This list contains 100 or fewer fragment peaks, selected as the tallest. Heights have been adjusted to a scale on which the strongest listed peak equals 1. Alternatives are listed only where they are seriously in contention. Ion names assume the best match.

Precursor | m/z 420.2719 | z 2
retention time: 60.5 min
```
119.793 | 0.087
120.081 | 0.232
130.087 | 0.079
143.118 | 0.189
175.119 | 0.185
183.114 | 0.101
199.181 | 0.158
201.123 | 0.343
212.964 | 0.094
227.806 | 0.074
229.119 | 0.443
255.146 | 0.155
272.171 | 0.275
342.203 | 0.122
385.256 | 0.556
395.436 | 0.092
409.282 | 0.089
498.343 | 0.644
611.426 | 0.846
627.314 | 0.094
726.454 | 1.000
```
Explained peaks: 175.119 y1 +R; 272.171 y2 +P; 385.256 y3 +I; 498.343 y4 +I; 611.426 y5 +L; 726.454 y6 +D; 229.119 b2 +ID; 342.203 b3 +L; 255.146 y2-NH3; 201.123 a2
Top candidate: IDLIIPR, 98%
Modifications: none; Molecular formula: C39H70N10O10; Precursor mass error: +1.9 ppm; Backbone bonds with an ion: 6 of 6; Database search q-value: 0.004; Observed mass: 838.529 Da; Order not fixed by the main ion series: none

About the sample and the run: Biological source: Mus musculus. Sample details: material: primary myoblasts; genotype: floxed control (Tnf flox); time: 2 days differentiation; extract: cytoplasmic protein fraction. The proteins underwent trypsin digestion. The mass spectrometer used was Orbitrap Exploris 480, with HCD as the fragmentation method.